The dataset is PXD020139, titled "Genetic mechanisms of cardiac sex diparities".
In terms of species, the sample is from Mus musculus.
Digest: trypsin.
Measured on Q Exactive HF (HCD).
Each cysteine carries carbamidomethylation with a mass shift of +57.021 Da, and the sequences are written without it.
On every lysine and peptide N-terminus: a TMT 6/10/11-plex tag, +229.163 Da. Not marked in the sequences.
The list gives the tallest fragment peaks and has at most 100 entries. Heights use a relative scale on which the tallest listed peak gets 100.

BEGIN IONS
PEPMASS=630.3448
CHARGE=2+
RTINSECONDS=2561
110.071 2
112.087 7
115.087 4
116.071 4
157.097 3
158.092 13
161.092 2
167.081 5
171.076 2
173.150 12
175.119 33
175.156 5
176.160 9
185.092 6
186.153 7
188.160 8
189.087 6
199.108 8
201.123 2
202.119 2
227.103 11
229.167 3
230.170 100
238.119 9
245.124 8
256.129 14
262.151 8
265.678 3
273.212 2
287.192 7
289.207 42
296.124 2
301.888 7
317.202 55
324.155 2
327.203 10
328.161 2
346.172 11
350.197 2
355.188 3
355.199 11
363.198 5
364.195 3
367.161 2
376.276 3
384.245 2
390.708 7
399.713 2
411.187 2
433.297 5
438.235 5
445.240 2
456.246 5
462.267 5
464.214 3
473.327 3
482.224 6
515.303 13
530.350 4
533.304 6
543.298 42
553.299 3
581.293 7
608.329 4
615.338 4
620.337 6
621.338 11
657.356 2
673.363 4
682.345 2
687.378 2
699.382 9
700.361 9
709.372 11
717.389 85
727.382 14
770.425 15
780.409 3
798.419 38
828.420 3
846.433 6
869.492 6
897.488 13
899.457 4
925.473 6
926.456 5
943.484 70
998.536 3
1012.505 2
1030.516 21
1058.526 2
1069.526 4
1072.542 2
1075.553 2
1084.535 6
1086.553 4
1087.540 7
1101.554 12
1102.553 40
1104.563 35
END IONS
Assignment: SPEPSAVTSR
P(correct): 0.99
Modified residues: only the fixed ones
Monoisotopic mass: 1258.6720 Da
Error: +2.4 ppm
Intensity explained: 72%
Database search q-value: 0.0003
Protein match: Striated muscle-specific serine/threonine-protein kinase (Speg, Q62407)
Protein's organism: Mus musculus
Ions assigned:
| m/z | ion |
|---|---|
| 175.12 | y1 +R |
| 262.15 | y2 +S |
| 363.20 | y3 +T |
| 462.27 | y4 +V |
| 533.30 | y5 +A |
| 620.34 | y6 +S |
| 717.39 | y7 +P |
| 846.43 | y8 +E |
| 943.48 | y9 +P |
| 317.20 | b1 +S |
| 543.30 | b3 +PE |
| 727.38 | b5 +PS |
| 798.42 | b6 +A |
| 897.49 | b7 +V |
| 998.54 | b8 +T |
| 158.09 | y1-NH3 |
| 245.12 | y2-NH3 |
| 346.17 | y3-NH3 |
| 445.24 | y4-NH3 |
| 699.38 | y7-H2O |
| 700.36 | y7-NH3 |
| 350.20 | y7-H2O^2 |
| 828.42 | y8-H2O |
| 925.47 | y9-H2O |
| 926.46 | y9-NH3 |
| 709.37 | b5-H2O |
| 780.41 | b6-H2O |
| 289.21 | a1 |
| 515.30 | a3 |
| 770.43 | a6 |
| 869.49 | a7 |
| 621.34 | prec-H2O^2 |
| 157.10 | int(PS-CO) |
| 161.09 | int(TS-CO) |
| 167.08 | int(PS-H2O) |
| 171.08 | int(TS-H2O) |
| 185.09 | int(PS) |
| 189.09 | int(TS) |
| 199.11 | int(PE-CO) |
| 201.12 | int(VT) |
| 227.10 | int(PE) |
| 238.12 | int(PSA-H2O) |
| 256.13 | int(PSA) |
| 324.16 | int(PEP) |
| 355.20 | int(PSAV) |
| 411.19 | int(PEPS) |
| 456.25 | int(PSAVT) |
| 482.22 | int(PEPSA) |
| 581.29 | int(PEPSAV) |
| 112.09 | immonium R-NH3 |
| 230.17 | tag ion |